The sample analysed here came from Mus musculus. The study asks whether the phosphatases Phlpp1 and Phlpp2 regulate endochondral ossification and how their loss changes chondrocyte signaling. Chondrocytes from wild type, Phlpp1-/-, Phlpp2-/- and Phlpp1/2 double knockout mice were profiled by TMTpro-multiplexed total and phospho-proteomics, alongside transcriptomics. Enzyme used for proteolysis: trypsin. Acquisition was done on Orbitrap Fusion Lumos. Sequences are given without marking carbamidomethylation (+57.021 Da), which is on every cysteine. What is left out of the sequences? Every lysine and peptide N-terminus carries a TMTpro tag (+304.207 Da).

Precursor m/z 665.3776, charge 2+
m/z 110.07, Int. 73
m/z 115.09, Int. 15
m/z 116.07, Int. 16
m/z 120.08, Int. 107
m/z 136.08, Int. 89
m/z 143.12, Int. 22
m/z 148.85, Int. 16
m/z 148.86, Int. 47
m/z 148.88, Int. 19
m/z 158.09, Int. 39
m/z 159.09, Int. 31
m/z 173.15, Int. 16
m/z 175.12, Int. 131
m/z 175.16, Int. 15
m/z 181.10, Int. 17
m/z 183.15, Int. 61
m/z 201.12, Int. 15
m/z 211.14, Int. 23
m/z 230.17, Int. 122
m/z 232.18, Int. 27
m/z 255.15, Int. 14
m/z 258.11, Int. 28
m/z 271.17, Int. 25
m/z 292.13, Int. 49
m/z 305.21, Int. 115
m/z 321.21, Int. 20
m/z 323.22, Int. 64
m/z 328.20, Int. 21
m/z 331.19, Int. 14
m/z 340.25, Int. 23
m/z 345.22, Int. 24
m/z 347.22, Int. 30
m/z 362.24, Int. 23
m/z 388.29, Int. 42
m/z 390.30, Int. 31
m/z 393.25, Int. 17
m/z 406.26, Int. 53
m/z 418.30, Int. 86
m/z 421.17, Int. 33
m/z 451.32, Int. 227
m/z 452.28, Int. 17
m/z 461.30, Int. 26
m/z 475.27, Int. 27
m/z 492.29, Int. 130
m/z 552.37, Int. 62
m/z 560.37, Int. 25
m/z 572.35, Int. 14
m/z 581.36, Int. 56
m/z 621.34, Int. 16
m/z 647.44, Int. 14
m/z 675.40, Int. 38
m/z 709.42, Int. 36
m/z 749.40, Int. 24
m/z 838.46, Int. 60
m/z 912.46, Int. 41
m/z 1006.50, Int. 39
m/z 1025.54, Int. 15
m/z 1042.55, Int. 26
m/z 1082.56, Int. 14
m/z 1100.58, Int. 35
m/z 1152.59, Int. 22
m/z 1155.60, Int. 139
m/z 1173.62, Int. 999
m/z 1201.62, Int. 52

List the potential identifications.
1. LYQEFGIR (99%)

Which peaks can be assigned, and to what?
175.12: y1
345.22: y3
492.29: y4
621.34: y5
749.40: y6
912.46: y7
418.30: b1
581.36: b2
709.42: b3
838.46: b4
1042.55: b6
158.09: y1-NH3
271.17: y2-NH3
328.20: y3-NH3
475.27: y4-NH3
390.30: a1
421.17: int(YQE)
120.08: imm(F)
136.08: imm(Y)
305.21: intact tag

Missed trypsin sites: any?
No missed cleavages.

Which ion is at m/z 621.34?
The identity of the m/z 621.34 peak is y5: the last 5 residues (EFGIR), charge 1+.